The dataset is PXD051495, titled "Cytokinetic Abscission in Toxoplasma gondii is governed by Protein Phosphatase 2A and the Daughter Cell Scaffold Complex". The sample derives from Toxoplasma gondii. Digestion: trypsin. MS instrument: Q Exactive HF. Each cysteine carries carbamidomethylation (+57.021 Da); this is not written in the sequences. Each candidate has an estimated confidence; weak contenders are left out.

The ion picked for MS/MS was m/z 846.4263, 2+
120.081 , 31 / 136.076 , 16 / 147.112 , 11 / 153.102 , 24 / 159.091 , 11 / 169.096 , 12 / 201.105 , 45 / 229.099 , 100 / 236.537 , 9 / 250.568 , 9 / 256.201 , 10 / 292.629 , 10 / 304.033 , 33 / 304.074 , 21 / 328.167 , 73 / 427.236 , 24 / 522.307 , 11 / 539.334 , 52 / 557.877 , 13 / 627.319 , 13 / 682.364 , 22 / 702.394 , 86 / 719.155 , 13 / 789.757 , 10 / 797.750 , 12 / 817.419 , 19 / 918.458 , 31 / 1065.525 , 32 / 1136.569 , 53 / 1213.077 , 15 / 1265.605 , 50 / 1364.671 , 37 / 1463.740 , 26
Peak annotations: 120.081 (Imm-F), 136.076 (Imm-Y), 201.105 (a2), 229.099 (b2), 328.167 (b3), 427.236 (b4), 522.307 (y5-NH3), 539.334 (y5), 627.319 (b6), 702.394 (y6), 817.419 (y7), 918.458 (y8), 1065.525 (y9), 1136.569 (y10), 1265.605 (y11), 1364.671 (y12), 1463.740 (y13)
Putative peptide: PMVVEAFTDYPPLGR
Probability correct: 99%
Explained intensity: 75%